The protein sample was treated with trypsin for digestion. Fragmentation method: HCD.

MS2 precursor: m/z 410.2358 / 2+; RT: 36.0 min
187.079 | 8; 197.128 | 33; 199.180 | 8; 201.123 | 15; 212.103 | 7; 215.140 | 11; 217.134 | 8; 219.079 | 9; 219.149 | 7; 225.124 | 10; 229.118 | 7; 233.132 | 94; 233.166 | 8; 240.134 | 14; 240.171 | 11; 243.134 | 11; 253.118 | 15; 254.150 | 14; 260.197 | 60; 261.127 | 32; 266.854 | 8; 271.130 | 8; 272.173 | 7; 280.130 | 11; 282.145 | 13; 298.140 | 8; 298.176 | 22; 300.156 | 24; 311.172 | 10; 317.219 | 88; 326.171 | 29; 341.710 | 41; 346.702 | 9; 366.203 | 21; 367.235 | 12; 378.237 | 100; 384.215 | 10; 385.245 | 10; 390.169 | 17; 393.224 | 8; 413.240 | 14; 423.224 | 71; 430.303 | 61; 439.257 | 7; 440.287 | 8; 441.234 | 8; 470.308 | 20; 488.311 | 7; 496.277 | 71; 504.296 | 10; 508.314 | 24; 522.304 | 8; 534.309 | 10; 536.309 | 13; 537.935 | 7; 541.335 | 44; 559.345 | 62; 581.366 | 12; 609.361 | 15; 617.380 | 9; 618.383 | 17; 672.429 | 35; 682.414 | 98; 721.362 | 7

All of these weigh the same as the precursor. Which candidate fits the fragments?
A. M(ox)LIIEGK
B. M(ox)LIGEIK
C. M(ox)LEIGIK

Chosen: C (M(ox)LEIGIK). Matches among the b and y ions: 3 for A, 4 for B and 7 for C.

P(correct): 0.99
Ions assigned: b2-64 (197.128), a2 (233.132), y2 (260.197), b2 (261.127), EIG-18 internal (282.145), EIG internal (300.156), y3 (317.219), b3-64 (326.171), p-64^2 (378.237), b3 (390.169), LEIG internal (413.240), y4 (430.303), b4-64 (439.257), b5-64 (496.277), y5-18 (541.335), y5 (559.345), b6-64 (609.361), y6 (672.429)